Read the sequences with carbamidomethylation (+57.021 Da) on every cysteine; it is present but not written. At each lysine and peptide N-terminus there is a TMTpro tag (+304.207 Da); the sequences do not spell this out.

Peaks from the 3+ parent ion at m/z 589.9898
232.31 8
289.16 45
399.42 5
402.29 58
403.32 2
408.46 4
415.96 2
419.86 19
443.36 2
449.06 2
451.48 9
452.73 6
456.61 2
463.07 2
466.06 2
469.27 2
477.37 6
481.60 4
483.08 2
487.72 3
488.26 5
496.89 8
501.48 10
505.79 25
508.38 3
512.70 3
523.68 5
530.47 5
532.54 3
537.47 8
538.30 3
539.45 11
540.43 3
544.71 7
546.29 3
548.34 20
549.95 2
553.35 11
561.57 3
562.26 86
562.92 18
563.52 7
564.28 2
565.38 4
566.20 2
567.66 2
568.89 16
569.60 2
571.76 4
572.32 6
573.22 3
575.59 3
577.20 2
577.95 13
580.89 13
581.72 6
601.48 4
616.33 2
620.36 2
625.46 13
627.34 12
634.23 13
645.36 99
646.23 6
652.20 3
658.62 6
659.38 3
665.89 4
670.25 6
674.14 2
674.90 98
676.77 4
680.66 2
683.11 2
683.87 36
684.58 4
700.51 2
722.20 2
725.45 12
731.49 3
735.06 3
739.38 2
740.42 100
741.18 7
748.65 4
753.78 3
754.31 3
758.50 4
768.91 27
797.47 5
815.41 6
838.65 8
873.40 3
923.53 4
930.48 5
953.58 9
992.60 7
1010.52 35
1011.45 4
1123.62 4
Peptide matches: {"AFSDLDGIGSVLGGR": 0.99}
Chemical formula: C71[13C]7H127N19[15N]2O25
Calculated monoisotopic mass: 1766.9488 Da
Matched intensity: 67%
Bond coverage: 9 of 14
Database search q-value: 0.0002
Protein: Prominin-1 (Prom1, O54990)
Location: 227-241
Observed mass: 1766.948 Da
Stretches of unproven order: A1-D4, G9-S10, G14-R15
Explained peaks: y3+ = 289.16 | y4+ = 402.29 | y4+ M+1 = 403.32 | b5++ = 419.86 | b7-H2O++ = 496.89 | y5+ = 501.48 | b7++ = 505.79 | b8-H2O++ = 553.35 | b8++ = 562.26 | b10-H2O++ = 625.46 | b10++ = 634.23 | y7+ = 645.36 | y7+ M+1 = 646.23 | b11-H2O++ = 674.90 | b11++ = 683.87 | b4+ = 725.45 | b12++ = 740.42 | y8+ = 758.50 | b13++ = 768.91 | b5+ = 838.65 | y10+ = 930.48 | b6+ = 953.58 | b7+ = 1010.52 | b7+ M+1 = 1011.45 | b8+ = 1123.62

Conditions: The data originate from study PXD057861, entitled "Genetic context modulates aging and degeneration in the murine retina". The sample under study is from Mus musculus. Sample details: material: retina; mixed conditions: nine mouse strains at 4, 12 and 18 months, both sexes, plus pooled carrier channel. Enzymatic digestion was performed using trypsin. Measured on Orbitrap Eclipse (CID). Fragment masses are of low resolution, good to about 0.5 m/z.